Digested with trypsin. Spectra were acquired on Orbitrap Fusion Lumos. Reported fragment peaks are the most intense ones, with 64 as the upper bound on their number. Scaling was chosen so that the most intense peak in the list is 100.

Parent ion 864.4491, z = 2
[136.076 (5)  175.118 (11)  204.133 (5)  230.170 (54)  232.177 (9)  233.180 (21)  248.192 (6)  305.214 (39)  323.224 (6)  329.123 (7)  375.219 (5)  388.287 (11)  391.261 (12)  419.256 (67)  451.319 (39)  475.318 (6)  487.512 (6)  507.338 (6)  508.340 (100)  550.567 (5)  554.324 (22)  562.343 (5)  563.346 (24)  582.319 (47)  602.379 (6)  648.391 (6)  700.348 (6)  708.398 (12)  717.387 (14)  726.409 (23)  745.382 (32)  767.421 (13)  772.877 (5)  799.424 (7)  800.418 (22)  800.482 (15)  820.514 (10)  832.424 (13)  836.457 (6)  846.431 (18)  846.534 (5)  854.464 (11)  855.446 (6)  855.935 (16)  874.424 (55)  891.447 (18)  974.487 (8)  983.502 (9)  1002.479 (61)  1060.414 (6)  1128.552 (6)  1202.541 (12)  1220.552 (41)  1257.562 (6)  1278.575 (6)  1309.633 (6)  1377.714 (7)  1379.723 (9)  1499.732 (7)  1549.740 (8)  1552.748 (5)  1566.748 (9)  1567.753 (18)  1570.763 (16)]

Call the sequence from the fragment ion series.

The precursor at m/z 864.4491, charge 2+, has a neutral mass of 1726.884 Da.

Stepping through the y ions from the C-terminus, beginning from water plus a proton (19.018):
y1 451.319: +432.301 = K(+304.21)
y2 508.340: +57.021 = G
y ion 726.409: +218.069 = a gap that may be A + M(+15.99), or M + S (this step gives no order)
y ion 854.464: +128.055 = Q
y ion 983.502: +129.038 = E
y ion 1309.633: +326.131 = tentatively Y + Y
MH+ exceeds the last y ion by 418.26, corresponding to N with the terminal +304.21

b ions read from the N-terminal end; the starting point is a proton (1.007):
b1 419.256: +418.249 = N with the terminal +304.21
b2 582.319: +163.063 = Y
b3 745.382: +163.063 = Y
b4 874.424: +129.042 = E
b5 1002.479: +128.055 = Q
b ion 1220.552: +218.073 = a gap that may be A + M(+15.99), or M + S (this step gives no order)
From the last b ion to the whole peptide (MH+ - H2O): 489.33 = a gap that may be G + K(+304.21) (this step gives no order)

Together the steps give (tmtpro)-NYYEQ{218.073}GK(tmtpro), with each open stretch written as its mass.

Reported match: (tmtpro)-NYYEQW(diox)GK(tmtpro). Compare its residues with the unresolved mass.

218.073: W(diox), 218.069 by calculation
The peptide's calculated mass is 1726.881 Da.

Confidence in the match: 90%
Peak annotations: {"y1": 451.319, "y2": 508.340, "y3": 726.409, "y4": 854.464, "y5": 983.502, "y7": 1309.633, "b1": 419.256, "b2": 582.319, "b3": 745.382, "b4": 874.424, "b5": 1002.479, "b6": 1220.552, "y3-H2O": 708.398, "y4-H2O": 836.457, "y6-H2O": 1128.552, "b6-H2O": 1202.541, "a1": 391.261, "a2": 554.324, "a3": 717.387, "a4": 846.431, "a5": 974.487, "precursor-H2O 2+": 855.446, "precursor-NH3 2+": 855.935, "Y immonium": 136.076, "whole tag": 305.214}